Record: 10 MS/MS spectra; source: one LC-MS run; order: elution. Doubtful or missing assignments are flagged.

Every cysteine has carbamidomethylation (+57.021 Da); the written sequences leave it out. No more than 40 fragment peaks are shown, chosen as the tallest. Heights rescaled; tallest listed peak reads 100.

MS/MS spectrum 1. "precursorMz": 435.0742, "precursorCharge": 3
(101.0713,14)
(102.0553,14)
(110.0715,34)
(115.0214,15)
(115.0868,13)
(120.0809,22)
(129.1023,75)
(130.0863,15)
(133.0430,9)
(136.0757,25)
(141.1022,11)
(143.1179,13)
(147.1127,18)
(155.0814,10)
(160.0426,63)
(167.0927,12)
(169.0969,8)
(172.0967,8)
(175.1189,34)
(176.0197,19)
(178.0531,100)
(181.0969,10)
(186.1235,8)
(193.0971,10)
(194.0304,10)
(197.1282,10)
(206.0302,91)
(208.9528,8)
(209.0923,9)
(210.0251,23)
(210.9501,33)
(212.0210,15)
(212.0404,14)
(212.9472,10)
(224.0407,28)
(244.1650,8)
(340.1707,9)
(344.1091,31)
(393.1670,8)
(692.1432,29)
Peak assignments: -
Best hit: unknown

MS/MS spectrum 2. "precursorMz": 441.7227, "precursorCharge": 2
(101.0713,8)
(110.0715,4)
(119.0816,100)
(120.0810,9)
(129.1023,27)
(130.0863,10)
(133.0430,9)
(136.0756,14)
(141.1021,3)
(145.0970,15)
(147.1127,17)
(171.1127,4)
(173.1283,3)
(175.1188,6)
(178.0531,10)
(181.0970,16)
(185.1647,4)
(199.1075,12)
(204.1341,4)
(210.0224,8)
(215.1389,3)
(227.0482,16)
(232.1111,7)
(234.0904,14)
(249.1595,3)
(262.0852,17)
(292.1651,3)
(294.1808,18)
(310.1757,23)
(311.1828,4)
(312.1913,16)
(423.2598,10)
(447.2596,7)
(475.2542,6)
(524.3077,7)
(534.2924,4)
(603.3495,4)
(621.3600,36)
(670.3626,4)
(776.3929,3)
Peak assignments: -
Best hit: unidentified

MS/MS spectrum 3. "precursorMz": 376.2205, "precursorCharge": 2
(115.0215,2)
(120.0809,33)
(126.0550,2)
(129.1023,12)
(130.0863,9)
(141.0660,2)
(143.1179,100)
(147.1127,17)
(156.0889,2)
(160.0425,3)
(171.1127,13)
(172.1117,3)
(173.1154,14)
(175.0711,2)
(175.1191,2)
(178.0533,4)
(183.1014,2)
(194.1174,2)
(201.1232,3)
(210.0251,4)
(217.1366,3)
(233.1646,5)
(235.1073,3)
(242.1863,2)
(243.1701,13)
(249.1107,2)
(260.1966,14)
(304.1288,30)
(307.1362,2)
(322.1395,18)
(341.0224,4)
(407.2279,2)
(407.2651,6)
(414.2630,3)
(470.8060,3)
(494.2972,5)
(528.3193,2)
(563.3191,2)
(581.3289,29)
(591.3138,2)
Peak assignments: y1 +K 147.1127, y2 +I 260.1966, y3 +F 407.2651, y4 +S 494.2972, y5 +S 581.3289, b2 +GL 171.1127, y1-H2O 129.1023, y1-NH3 130.0863, y2-H2O 242.1863, y2-NH3 243.1701, y5-H2O 563.3191, a2 143.1179, internal SS 175.0711, internal LS 201.1232, internal SF 235.1073, internal SSF-H2O 304.1288, internal SSF 322.1395, imm. F 120.0809
Best hit: GLSSFIK (prob. 0.90)

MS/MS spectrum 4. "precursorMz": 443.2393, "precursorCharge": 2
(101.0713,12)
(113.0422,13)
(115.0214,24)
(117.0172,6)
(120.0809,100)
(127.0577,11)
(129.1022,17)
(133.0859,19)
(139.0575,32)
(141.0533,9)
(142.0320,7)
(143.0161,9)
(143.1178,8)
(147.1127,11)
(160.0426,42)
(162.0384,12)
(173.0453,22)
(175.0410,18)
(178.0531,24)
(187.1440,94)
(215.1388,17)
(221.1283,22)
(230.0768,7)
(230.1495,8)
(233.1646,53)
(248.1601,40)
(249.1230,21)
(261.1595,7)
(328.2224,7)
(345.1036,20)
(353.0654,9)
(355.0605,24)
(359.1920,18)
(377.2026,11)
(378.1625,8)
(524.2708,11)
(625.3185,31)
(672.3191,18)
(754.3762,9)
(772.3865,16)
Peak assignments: y1 +K 147.1127, y2 +T 248.1601, y3 +E 377.2026, y4 +F 524.2708, y5 +T 625.3185, y6 +F 772.3865, b2 +LF 261.1595, y1-H2O 129.1022, y2-H2O 230.1495, y3-H2O 359.1920, y6-H2O 754.3762, a2 233.1646, internal TFE 378.1625, imm. F 120.0809
Best hit: LFTFETK (prob. 0.98)

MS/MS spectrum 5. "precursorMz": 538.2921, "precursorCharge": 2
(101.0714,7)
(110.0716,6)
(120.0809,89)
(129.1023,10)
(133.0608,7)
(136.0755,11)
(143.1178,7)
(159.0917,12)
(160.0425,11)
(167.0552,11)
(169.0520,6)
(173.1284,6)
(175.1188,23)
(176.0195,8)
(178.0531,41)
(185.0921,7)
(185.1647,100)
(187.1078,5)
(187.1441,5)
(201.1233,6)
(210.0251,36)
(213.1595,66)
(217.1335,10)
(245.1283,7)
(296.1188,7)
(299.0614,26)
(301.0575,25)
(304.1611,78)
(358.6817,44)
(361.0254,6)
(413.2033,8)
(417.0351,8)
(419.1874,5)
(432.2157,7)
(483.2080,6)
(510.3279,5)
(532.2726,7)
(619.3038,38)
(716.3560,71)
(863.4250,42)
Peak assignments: y1 +R 175.1188, y2 +E 304.1611, y3 +D 419.1874, y4 +L 532.2726, y5 +S 619.3038, y6 +P 716.3560, y6 2+ 358.6817, y7 +F 863.4250, y7 2+ 432.2157, b2 +LV 213.1595, a2 185.1647, internal SL-CO 173.1284, internal PS 185.0921, internal SL 201.1233, internal FP-CO 217.1335, internal FP 245.1283, internal PSLD 413.2033, imm. F 120.0809
Best hit: LVFPSLDER (prob. 0.99)

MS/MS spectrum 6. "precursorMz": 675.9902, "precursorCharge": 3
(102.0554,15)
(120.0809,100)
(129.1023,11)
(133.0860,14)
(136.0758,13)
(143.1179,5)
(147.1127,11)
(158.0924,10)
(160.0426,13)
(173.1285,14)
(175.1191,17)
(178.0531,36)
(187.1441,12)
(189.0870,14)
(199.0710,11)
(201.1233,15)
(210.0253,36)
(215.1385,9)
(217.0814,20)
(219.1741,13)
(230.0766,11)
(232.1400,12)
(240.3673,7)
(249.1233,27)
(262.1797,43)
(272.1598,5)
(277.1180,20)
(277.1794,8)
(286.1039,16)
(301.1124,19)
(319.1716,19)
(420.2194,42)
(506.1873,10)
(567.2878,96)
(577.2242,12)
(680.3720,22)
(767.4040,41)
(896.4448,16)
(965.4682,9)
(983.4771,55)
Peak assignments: -
Best hit: unknown

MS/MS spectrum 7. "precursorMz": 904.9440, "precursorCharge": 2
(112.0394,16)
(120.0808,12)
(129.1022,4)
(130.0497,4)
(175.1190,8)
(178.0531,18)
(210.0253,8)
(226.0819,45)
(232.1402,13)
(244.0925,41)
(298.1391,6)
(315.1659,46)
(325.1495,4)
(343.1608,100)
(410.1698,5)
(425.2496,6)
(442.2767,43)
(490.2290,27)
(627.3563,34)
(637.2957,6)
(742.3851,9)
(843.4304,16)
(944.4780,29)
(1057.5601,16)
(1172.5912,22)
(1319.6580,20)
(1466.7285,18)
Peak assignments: -
Best hit: unknown

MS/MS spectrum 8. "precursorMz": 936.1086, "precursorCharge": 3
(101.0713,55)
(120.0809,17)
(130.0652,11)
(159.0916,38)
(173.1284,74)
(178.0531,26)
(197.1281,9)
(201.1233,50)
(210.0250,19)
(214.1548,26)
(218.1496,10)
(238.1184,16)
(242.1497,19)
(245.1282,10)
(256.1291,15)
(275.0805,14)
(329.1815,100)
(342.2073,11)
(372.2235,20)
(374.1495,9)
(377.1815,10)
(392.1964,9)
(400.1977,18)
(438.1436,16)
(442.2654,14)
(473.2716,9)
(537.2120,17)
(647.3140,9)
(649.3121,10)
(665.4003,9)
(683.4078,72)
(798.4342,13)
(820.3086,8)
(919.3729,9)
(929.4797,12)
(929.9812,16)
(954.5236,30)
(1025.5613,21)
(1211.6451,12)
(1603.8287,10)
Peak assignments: -
Best hit: unknown

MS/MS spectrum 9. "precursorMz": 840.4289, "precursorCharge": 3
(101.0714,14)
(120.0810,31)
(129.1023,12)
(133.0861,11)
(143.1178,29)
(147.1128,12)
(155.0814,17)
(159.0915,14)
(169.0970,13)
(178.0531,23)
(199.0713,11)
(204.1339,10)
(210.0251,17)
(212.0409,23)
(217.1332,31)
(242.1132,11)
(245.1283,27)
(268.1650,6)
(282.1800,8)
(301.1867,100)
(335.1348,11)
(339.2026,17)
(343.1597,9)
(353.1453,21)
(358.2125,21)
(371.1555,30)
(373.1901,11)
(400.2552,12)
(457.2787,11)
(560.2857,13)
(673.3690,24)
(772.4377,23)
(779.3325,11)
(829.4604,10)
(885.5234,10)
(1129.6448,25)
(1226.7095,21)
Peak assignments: y1 +K 147.1128, y2 +G 204.1339, y3 +P 301.1867, y4 +V 400.2552, y5 +C 560.2857, y6 +L 673.3690, y7 +V 772.4377, y8 +L 885.5234, y10 +PF 1129.6448, b6 779.3325, y1-H2O 129.1023, internal PG 155.0814, internal PF-CO 217.1332, internal PGS 242.1132, internal PF 245.1283, internal IQP 339.2026, internal PFL 358.2125, internal PGSE 371.1555, internal VLC 373.1901, internal PFLV 457.2787, imm. Q 101.0714, imm. F 120.0810, imm. W 159.0915
Best hit: TSFEQWIQPGSEPFLVLCVPGK (prob. 0.90)

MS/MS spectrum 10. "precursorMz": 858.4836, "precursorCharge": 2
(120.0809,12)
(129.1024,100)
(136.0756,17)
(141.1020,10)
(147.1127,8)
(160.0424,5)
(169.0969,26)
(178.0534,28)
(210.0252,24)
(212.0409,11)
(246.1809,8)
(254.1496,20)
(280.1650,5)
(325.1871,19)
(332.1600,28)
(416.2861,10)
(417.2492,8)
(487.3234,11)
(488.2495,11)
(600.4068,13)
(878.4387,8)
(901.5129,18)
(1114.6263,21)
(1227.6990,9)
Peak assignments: -
Best hit: unknown

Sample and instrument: Organism of origin: Macrostomum lignano. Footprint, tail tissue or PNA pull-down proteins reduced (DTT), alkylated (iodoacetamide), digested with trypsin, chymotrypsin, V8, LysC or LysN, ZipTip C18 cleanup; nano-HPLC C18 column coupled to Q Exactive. Conditions of this sample: strain: DV1; material: adhesive footprints. Peptides were produced with trypsin as the protease. Instrument: Q Exactive, HCD.